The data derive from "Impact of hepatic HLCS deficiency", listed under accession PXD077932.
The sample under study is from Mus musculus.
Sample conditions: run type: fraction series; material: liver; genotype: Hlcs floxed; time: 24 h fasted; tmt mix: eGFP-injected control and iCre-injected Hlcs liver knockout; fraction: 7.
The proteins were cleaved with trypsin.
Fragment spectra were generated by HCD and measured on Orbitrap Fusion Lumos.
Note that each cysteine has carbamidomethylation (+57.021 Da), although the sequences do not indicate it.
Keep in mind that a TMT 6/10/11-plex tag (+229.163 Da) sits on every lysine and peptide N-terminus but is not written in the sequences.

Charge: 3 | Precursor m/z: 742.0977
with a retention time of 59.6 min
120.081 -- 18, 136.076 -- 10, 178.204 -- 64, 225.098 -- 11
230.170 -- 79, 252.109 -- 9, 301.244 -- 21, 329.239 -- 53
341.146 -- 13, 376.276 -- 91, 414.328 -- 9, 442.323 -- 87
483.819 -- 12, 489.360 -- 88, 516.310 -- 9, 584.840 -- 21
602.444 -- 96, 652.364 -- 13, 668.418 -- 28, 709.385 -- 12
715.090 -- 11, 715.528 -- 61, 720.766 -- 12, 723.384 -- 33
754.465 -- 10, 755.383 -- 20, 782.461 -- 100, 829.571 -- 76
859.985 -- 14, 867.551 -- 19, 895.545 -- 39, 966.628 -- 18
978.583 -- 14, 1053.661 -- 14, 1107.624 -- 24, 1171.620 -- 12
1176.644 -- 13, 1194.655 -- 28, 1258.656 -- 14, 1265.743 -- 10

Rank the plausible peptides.
VIPENIM[+15.9949]ESHNIILK
Est. probability: 99%

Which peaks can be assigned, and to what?
225.098 (int. SH), 230.170 (intact tag), 252.109 (int. HN), 301.244 (a1), 329.239 (b1), 341.146 (int. PEN), 376.276 (y1), 414.328 (a2), 442.323 (b2), 483.819 (y6²⁺), 489.360 (y2), 602.444 (y3), 668.418 (b4), 715.528 (y4), 720.766 (p-CH4SO³⁺), 754.465 (a5), 755.383 (b11²⁺), 782.461 (b5), 829.571 (y5), 867.551 (a6), 895.545 (b6), 966.628 (y6), 978.583 (b7-CH4SO), 1053.661 (y7), 1107.624 (b8-CH4SO), 1171.620 (b8), 1194.655 (b9-CH4SO), 1258.656 (b9), 1265.743 (y9-CH4SO)

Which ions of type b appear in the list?
b1, b2, b4, b5, b6, b8, b9 and b11.